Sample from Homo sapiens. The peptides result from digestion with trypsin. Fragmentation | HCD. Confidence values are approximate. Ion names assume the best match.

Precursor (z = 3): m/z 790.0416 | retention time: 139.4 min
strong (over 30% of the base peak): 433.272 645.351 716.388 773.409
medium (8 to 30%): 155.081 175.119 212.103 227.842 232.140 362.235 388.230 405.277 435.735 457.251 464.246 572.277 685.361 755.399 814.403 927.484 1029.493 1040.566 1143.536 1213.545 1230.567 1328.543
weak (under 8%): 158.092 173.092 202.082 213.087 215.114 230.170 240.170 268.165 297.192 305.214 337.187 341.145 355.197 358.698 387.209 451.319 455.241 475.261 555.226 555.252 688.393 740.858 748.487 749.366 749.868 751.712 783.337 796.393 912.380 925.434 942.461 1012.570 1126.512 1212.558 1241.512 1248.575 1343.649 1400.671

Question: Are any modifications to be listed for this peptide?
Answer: Yes: a TMTpro tag on the N-terminus and phosphorylation on S17.

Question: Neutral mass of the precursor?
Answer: In daltons, 2367.103, from (m/z − 1.00728) × 3.

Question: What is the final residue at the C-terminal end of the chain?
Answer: Arginine (R)

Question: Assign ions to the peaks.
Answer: 175.119 y(1) +R | 232.140 y(2) +G | 388.230 y(4) +GV | 555.226 y(5) +S(ph) | 783.337 y(7) +LD | 912.380 y(8) +E | 1241.512 y(11) +NSQ | 1328.543 y(12) +S | 362.235 b(1) +(tmtpro)-G | 433.272 b(2) +A | 645.351 b(4) +PD | 716.388 b(5) +A | 773.409 b(6) +G | 927.484 b(8) +PG | 1040.566 b(9) +L | 158.092 y(1)-NH3 | 215.114 y(2)-NH3 | 457.251 y(5)-H3PO4 | 572.277 y(6)-H3PO4 | 685.361 y(7)-H3PO4 | 814.403 y(8)-H3PO4 | 942.461 y(9)-H3PO4 | 1029.493 y(10)-H3PO4 | 1143.536 y(11)-H3PO4 | 1230.567 y(12)-H3PO4 | 1343.649 y(13)-H3PO4 | 1400.671 y(14)-H3PO4 | 749.366 y(15)-H3PO4++ | 755.399 b(6)-H2O | 405.277 a(2) | 688.393 a(5) | 1012.570 a(9) | 155.081 GP internal | 202.082 SN internal | 212.103 GPG internal | 213.087 PD internal | 268.165 PGL internal | 341.145 PDAG internal | 355.197 PGLS internal | 305.214 whole tag | 749.868 y(15)-H3PO4++ iso1

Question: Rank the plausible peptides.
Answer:
* (tmtpro)-GAPDAGPGLSNSQELDS(ph)GVGR [99%]

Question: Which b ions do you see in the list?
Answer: b1, b2, b4, b5, b6, b8 and b9.

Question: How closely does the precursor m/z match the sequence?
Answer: Theoretical m/z 790.0416; mass error +0.1 ppm.

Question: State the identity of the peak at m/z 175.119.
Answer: m/z 175.119 corresponds to y(1), i.e. the last residue (R), charge 1+.

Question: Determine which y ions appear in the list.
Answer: y1, y2, y4, y5, y7, y8, y11 and y12.